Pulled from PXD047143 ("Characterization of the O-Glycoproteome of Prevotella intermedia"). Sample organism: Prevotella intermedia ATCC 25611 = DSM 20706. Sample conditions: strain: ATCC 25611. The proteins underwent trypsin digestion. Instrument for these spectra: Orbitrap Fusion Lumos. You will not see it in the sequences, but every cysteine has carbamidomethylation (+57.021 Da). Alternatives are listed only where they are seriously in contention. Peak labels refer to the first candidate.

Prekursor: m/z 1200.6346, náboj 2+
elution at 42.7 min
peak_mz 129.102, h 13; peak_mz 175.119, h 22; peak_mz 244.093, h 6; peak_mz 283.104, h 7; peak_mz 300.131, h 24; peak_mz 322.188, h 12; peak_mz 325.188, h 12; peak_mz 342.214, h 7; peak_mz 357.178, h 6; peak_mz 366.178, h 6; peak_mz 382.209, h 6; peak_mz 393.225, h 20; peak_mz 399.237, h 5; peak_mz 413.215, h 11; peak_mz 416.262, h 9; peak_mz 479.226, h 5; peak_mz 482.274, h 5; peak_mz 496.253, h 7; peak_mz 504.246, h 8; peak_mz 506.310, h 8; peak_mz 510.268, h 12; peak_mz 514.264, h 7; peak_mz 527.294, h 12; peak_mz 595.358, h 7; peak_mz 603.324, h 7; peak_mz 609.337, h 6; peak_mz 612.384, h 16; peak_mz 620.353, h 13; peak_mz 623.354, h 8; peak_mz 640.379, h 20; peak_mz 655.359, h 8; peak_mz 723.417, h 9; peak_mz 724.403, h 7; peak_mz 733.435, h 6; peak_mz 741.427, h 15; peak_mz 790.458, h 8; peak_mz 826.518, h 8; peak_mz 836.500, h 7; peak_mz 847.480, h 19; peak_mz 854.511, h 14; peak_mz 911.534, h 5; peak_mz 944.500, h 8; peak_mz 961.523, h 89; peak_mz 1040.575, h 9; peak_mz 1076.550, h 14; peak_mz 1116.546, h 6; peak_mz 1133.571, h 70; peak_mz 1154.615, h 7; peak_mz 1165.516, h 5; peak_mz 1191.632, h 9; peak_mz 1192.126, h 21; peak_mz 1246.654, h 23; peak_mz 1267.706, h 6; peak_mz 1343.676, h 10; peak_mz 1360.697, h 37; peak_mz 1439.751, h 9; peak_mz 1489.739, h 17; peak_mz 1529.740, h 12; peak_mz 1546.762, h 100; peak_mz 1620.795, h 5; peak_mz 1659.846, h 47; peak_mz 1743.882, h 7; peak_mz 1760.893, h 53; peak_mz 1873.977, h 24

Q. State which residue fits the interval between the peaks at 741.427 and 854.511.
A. gap=113.084; residue=leucine or isoleucine (L/I); residue mass=113.084

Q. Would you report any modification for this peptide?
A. No modification to report.

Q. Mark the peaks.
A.
y1 +R: 175.119
y2 +F: 322.188
y3 +A: 393.225
y4 +I: 506.310
y5 +N: 620.353
y6 +L: 733.435
y7 +G: 790.458
y8 +G: 847.480
y9 +N: 961.523
y10 +D: 1076.550
y11 +G: 1133.571
y12 +I: 1246.654
y13 +N: 1360.697
y14 +E: 1489.739
y15 +G: 1546.762
y16 +L: 1659.846
y17 +T: 1760.893
y18 +L: 1873.977
b3 +KVN: 342.214
b4 +G: 399.237
b5 +Q: 527.294
b6 +L: 640.379
b7 +T: 741.427
b8 +L: 854.511
b9 +G: 911.534
b10 +E: 1040.575
b11 +N: 1154.615
b12 +I: 1267.706
b14 +GD: 1439.751
y5-NH3: 603.324
y9-NH3: 944.500
y11-NH3: 1116.546
y13-NH3: 1343.676
y15-NH3: 1529.740
y17-NH3: 1743.882
b3-NH3: 325.188
b4-NH3: 382.209
b5-NH3: 510.268
b6-NH3: 623.354
b7-H2O: 723.417
b7-NH3: 724.403
b8-H2O: 836.500
a6: 612.384
a8: 826.518
precursor-H2O^2+: 1191.632
precursor-NH3^2+: 1192.126
EN internal: 244.093
NGQ internal: 300.131
ENI internal: 357.178
NGQL internal: 413.215

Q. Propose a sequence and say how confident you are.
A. KVNGQLTLGENIGDNGGLNIAFR
Confidence in the match: 99%

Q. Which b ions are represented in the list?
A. b3, b4, b5, b6, b7, b8, b9, b10, b11, b12 and b14.

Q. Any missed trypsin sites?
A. Missed sites: 1, after K1.

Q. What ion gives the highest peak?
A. Peak m/z 1546.762 -> y15: the last 15 residues (GENIGDNGGLNIAFR), charge 1+.

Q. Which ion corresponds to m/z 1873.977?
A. It is y18 at m/z 1873.977: the last 18 residues (LTLGENIGDNGGLNIAFR), charge 1+.